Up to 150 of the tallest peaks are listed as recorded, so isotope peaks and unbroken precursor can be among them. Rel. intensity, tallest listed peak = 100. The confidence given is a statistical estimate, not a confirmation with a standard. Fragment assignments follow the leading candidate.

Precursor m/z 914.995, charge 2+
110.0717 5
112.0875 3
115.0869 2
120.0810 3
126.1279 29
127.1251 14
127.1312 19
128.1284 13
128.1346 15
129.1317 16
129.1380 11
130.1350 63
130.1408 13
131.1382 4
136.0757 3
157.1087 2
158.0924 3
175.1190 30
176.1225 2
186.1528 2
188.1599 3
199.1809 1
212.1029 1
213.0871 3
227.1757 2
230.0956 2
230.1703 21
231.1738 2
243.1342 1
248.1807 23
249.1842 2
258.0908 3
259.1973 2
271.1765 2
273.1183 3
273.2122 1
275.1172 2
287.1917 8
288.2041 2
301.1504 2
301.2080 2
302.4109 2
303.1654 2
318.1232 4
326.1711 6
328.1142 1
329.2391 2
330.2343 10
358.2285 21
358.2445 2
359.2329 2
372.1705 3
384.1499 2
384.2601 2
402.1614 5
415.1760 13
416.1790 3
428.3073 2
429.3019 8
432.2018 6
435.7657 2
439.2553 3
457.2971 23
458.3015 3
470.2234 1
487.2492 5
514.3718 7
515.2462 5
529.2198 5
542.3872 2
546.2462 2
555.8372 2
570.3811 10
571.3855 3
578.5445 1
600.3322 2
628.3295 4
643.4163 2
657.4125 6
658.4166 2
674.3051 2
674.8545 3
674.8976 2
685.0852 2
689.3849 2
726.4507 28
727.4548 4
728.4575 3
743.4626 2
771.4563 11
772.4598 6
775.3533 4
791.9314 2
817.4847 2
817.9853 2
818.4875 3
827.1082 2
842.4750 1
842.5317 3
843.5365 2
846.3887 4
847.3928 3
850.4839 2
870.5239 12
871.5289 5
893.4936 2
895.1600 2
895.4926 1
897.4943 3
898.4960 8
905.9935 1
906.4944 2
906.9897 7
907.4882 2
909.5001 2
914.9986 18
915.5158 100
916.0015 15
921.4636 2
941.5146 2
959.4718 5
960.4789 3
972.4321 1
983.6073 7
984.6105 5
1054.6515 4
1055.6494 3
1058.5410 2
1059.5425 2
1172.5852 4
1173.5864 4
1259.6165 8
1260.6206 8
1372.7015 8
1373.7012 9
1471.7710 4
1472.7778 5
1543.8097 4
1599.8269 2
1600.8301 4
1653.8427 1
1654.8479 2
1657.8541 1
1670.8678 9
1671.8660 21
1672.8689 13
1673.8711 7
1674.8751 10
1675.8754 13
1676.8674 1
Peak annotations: 175.1190 is y1 +R, 432.2018 is y3 +PC(+57.02), 546.2462 is y4 +N, 674.3051 is y5 +Q, 775.3533 is y6 +T, 846.3887 is y7 +A, 959.4718 is y8 +I, 1058.5410 is y9 +V, 1172.5852 is y10 +N, 1259.6165 is y11 +S, 1372.7015 is y12 +L, 1471.7710 is y13 +V, 287.1917 is b1 +(+229.16)-G, 358.2285 is b2 +A, 457.2971 is b3 +V, 570.3811 is b4 +L, 657.4125 is b5 +S, 771.4563 is b6 +N, 870.5239 is b7 +V, 983.6073 is b8 +I, 1054.6515 is b9 +A, 157.1087 is y1-18, 158.0924 is y1-17, 318.1232 is y2-17, 415.1760 is y3-17, 529.2198 is y4-17, 259.1973 is a1, 330.2343 is a2, 429.3019 is a3, 542.3872 is a4, 743.4626 is a6, 842.5317 is a7, 905.9935 is precursor-18^2+, 914.9986 is precursor^2+, 212.1029 is int(NP), 230.0956 is int(PC(+57.02)-28), 258.0908 is int(PC(+57.02)), 301.1504 is int(SNV), 112.0875 is imm. R-17, 230.1703 is intact tag, 126.1279 is reporter, 127.1251 is reporter, 127.1312 is reporter, 128.1284 is reporter, 128.1346 is reporter, 129.1317 is reporter, 129.1380 is reporter, 130.1350 is reporter, 130.1408 is reporter, 131.1382 is reporter, 176.1225 is y1 M+1, 231.1738 is intact tag M+1, 359.2329 is b2 M+1, 416.1790 is y3-17 M+1, 458.3015 is b3 M+1, 571.3855 is b4 M+1, 658.4166 is b5 M+1, 772.4598 is b6 M+1, 843.5365 is a7 M+1, 847.3928 is y7 M+1, 871.5289 is b7 M+1, 906.4944 is precursor-18^2+ M+1, 960.4789 is y8 M+1, 984.6105 is b8 M+1, 1055.6494 is b9 M+1, 1059.5425 is y9 M+1, 1173.5864 is y10 M+1, 1260.6206 is y11 M+1, 1373.7012 is y12 M+1, 1472.7778 is y13 M+1
Likeliest peptide: (+229.16)-GAVLSNVIATQNPC(+57.02)R (confidence 99%)
Chemical formula: C74[13C]4H134N23[15N]O24S
Monoisotopic mass: 1827.9828 Da
Explained intensity: 57%
Cleavages seen: 13 of 14
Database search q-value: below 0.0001
Protein's organism: Synechococcus elongatus
Observed mass: 1827.975 Da

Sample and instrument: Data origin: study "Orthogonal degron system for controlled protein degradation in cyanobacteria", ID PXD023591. organism=Synechococcus elongatus PCC 7942 = FACHB-805. Experimental condition: strain: PCC 7942; method: TMT labelling, nanoLC-MS/MS Q Exactive HF-X, HCD DDA; mixed conditions: uninduced, 2 h induced, 4 h induced degron system (3 replicates each). The protease here was trypsin.